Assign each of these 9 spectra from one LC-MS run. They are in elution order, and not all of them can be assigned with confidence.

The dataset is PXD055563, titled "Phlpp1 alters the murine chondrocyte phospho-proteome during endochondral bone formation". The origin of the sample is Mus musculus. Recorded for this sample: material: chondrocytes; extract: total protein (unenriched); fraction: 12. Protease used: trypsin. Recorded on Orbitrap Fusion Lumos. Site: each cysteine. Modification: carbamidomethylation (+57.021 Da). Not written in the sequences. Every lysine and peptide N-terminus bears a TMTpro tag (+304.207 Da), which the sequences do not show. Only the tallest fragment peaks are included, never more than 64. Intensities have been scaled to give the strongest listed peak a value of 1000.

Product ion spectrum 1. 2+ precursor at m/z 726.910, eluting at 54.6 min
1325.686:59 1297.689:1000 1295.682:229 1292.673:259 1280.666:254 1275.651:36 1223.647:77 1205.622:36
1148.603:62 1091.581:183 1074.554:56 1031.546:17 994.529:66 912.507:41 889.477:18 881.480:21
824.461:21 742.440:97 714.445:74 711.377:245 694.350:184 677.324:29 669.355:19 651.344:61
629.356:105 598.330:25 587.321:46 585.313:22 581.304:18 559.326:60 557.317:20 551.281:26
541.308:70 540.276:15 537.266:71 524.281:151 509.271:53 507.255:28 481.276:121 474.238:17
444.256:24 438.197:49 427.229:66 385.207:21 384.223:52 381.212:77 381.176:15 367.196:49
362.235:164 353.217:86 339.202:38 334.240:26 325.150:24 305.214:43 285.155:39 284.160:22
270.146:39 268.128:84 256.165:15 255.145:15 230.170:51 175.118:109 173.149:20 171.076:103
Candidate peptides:
1. GPP(ox)GIP(ox)GPP(ox)GVR: 0.75
Peak labels:
175.118 → y1
444.256 → y4
541.308 → y5
598.330 → y6
711.377 → y7
824.461 → y8
881.480 → y9
994.529 → y10
1091.581 → y11
362.235 → b1
629.356 → b4
742.440 → b5
912.507 → b7
427.229 → y4-NH3
524.281 → y5-NH3
581.304 → y6-NH3
694.350 → y7-NH3
1074.554 → y11-NH3
334.240 → a1
714.445 → a5
268.128 → int PP(ox)G
270.146 → int P(ox)GV
284.160 → int P(ox)GI
325.150 → int GPP(ox)G
367.196 → int PP(ox)GV
381.176 → int P(ox)GPP(ox)
381.212 → int PP(ox)GI
438.197 → int P(ox)GPP(ox)G
537.266 → int P(ox)GPP(ox)GV
551.281 → int PP(ox)GIP(ox)G
305.214 → whole tag

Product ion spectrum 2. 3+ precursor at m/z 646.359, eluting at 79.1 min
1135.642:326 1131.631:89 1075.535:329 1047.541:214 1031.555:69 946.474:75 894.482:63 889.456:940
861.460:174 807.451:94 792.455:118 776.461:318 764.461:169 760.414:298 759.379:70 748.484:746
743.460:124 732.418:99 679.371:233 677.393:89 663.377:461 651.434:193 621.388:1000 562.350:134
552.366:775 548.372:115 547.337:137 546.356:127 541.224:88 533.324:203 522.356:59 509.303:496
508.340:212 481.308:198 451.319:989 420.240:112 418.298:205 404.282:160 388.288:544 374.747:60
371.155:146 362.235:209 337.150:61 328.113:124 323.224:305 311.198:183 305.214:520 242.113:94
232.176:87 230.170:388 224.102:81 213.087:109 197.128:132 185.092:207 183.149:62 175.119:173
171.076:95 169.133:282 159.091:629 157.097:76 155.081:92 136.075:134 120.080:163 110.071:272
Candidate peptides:
1. GFPGLP(ox)GPSGEP(ox)GK: 0.60
2. GFP(ox)GLPGPSGEP(ox)GK: 0.10
The fragments leave the site open.
Peak labels (first sequence):
451.319 → y1
508.340 → y2
621.388 → y3
311.198 → y3^2+
807.451 → y5
894.482 → y6
362.235 → b1
509.303 → b2
663.377 → b4
776.461 → b5
732.418 → y4-H2O
481.308 → a2
224.102 → int GPS-H2O
242.113 → int GPS
371.155 → int PSGE
541.224 → int P(ox)GPSGE
120.080 → immonium F
305.214 → whole tag

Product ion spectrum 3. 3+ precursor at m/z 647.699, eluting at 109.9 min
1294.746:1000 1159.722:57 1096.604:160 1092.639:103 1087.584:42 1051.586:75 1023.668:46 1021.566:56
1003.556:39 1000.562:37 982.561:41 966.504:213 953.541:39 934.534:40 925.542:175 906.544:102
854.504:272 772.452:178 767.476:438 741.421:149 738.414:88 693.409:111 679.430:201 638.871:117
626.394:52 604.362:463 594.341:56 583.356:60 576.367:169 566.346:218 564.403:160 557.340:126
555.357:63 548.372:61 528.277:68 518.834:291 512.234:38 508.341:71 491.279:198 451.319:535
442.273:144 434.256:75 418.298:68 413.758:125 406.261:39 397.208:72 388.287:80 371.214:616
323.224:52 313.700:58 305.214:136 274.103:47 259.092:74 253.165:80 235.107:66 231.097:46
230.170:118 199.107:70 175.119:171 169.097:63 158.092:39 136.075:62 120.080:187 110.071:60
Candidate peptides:
1. EGIPALDN(deam)FLDK: 0.95
Peak labels:
451.319 → y1
566.346 → y2
679.430 → y3
434.256 → b1
491.279 → b2
604.362 → b3
772.452 → b5
1000.562 → b7
406.261 → a1
576.367 → a3
397.208 → int PALD
512.234 → int PALDN(deam)
120.080 → immonium F
305.214 → whole tag

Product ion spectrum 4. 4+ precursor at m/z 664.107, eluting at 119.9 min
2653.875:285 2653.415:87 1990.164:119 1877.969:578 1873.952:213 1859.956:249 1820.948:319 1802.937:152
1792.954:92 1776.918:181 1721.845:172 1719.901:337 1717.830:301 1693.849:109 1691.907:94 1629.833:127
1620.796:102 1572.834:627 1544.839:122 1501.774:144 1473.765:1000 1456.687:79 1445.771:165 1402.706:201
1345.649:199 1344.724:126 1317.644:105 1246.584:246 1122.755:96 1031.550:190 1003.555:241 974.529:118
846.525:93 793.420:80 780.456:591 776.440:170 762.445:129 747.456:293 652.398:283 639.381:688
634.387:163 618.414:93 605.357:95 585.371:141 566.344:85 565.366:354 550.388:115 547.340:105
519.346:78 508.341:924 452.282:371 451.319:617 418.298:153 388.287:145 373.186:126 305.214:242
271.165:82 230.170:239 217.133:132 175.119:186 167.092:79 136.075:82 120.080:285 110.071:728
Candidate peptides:
1. FLSQPFQVAEVFTGHMGK with a sodium ion in place of a proton (+21.982 Da); the site is not settled: 0.90
Peak labels:
451.319 → y1
508.341 → y2
639.381 → y3
776.440 → y4
1402.706 → y10
1501.774 → y11
1629.833 → y12
1873.952 → y14
452.282 → b1
565.366 → b2
652.398 → b3
780.456 → b4
1473.765 → b10
1572.834 → b11
1719.901 → b12
1820.948 → b13
1877.969 → b14
634.387 → b3-H2O
762.445 → b4-H2O
1802.937 → b13-H2O
1859.956 → b14-H2O
1445.771 → a10
1544.839 → a11
1691.907 → a12
1792.954 → a13
2653.415 → prec
373.186 → int QPF
110.071 → immonium H
120.080 → immonium F
305.214 → whole tag

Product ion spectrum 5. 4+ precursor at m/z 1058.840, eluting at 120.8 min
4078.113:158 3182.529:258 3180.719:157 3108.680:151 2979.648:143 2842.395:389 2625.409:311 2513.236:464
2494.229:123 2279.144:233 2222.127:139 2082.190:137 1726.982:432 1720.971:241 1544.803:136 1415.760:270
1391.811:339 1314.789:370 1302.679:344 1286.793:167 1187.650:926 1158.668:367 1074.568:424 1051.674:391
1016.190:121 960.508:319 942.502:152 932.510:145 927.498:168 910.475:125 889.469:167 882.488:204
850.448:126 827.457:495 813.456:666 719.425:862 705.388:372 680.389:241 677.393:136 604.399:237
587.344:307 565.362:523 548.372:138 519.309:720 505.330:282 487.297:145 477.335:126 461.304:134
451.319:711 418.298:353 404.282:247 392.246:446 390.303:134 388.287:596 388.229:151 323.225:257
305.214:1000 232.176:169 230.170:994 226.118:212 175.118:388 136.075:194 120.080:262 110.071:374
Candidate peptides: unknown

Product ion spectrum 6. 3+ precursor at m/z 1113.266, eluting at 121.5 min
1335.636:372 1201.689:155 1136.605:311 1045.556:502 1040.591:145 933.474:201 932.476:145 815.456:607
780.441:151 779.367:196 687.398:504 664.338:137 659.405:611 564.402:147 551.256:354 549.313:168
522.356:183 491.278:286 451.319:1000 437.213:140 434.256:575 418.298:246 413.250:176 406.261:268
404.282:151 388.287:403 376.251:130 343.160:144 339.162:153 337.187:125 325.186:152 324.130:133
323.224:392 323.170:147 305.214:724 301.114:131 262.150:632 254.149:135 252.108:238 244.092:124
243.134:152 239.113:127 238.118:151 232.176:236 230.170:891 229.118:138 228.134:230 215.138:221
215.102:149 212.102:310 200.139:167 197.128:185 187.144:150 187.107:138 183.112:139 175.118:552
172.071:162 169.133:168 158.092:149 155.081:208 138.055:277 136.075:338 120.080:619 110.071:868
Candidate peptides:
1. EGPVQFEEDPFGLDKFLEEAK isolated at M+1: 0.90
Peak labels:
451.319 → y1
522.356 → y2
780.441 → y4
1040.591 → y6
434.256 → b1
491.278 → b2
687.398 → b4
815.456 → b5
1335.636 → b9
406.261 → a1
659.405 → a4
254.149 → int GPV
325.186 → int PVQ
120.080 → immonium F
305.214 → whole tag

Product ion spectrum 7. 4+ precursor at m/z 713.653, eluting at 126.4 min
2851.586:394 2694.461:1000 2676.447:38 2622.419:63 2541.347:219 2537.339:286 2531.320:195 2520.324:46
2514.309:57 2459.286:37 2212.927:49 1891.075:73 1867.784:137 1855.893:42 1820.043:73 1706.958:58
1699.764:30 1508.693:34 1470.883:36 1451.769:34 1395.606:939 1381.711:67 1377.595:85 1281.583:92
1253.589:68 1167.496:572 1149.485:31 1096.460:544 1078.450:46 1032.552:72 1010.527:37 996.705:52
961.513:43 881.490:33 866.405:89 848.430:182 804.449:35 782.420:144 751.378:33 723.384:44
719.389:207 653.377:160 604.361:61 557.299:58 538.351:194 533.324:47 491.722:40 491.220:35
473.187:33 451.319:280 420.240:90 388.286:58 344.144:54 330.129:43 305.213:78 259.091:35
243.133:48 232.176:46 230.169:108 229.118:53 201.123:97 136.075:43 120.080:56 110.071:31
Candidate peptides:
1. DLADELALVDVMEDKLK with a sodium ion in place of a proton (+21.982 Da) (unlocalised): 0.90
Peak labels:
451.319 → y1
996.705 → y3
1470.883 → y7
804.449 → y8^2+
1706.958 → y9
1820.043 → y10
1891.075 → y11
420.240 → b1
533.324 → b2
604.361 → b3
719.389 → b4
848.430 → b5
961.513 → b6
1032.552 → b7
1381.711 → b10
1855.893 → b14
2851.586 → prec
305.213 → whole tag

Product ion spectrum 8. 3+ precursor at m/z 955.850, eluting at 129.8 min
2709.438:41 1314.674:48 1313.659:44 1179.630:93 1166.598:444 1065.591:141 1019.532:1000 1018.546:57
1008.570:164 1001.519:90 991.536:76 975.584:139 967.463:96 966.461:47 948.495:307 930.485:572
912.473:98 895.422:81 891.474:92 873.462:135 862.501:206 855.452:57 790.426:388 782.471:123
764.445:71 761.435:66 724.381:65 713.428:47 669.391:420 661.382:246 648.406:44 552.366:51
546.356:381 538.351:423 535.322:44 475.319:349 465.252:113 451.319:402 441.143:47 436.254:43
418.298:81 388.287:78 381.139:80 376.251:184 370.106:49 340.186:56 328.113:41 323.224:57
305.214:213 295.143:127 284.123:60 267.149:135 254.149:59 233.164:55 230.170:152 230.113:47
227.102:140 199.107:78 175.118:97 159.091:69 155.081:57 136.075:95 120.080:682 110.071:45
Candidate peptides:
1. AVAN(deam)ETGAFFFLINGPEIMSK: 0.99
Peak labels:
451.319 → y1
538.351 → y2
669.391 → y3
782.471 → y4
1008.570 → y6
1065.591 → y7
1179.630 → y8
376.251 → b1
475.319 → b2
546.356 → b3
661.382 → b4
790.426 → b5
891.474 → b6
948.495 → b7
1019.532 → b8
1166.598 → b9
1313.659 → b10
991.536 → y6-NH3
873.462 → b6-H2O
930.485 → b7-H2O
1001.519 → b8-H2O
155.081 → int GP
199.107 → int PE-CO
227.102 → int PE
230.113 → int TGA
267.149 → int FF-CO
284.123 → int GPE
295.143 → int FF
340.186 → int PEI
120.080 → immonium F
305.214 → whole tag
1314.674 → b10 isotope

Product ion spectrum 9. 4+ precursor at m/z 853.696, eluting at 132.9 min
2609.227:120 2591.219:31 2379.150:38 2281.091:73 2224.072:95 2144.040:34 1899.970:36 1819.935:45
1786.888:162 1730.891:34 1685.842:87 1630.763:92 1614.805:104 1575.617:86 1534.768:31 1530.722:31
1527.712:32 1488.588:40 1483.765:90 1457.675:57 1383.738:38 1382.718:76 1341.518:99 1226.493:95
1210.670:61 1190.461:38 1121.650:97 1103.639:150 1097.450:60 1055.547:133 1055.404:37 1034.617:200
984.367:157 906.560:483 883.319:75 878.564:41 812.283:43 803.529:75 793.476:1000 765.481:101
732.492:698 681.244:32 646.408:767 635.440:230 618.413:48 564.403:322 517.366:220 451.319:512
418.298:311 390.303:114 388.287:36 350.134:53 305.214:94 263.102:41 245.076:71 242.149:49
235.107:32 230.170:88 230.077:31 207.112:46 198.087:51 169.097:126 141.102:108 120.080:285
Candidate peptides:
1. IVEFLQSFDEITAMTGDGVNDAPALK with a sodium ion in place of a proton (+21.982 Da); the site is not settled: 0.90
Peak labels:
451.319 → y1
564.403 → y2
635.440 → y3
732.492 → y4
803.529 → y5
1382.718 → y11
1483.765 → y12
1614.805 → y13
1685.842 → y14
1786.888 → y15
1899.970 → y16
2144.040 → y18
418.298 → b1
517.366 → b2
646.408 → b3
793.476 → b4
906.560 → b5
1034.617 → b6
1121.650 → b7
1383.738 → b9
2224.072 → b17
2281.091 → b18
2609.227 → b21
1103.639 → b7-H2O
2591.219 → b21-H2O
390.303 → a1
618.413 → a3
765.481 → a4
878.564 → a5
141.102 → int AP-CO
169.097 → int AP
207.112 → int SF-CO
230.077 → int ND
235.107 → int SF
242.149 → int LQ
245.076 → int DE
263.102 → int FD
350.134 → int SFD
120.080 → immonium F
305.214 → whole tag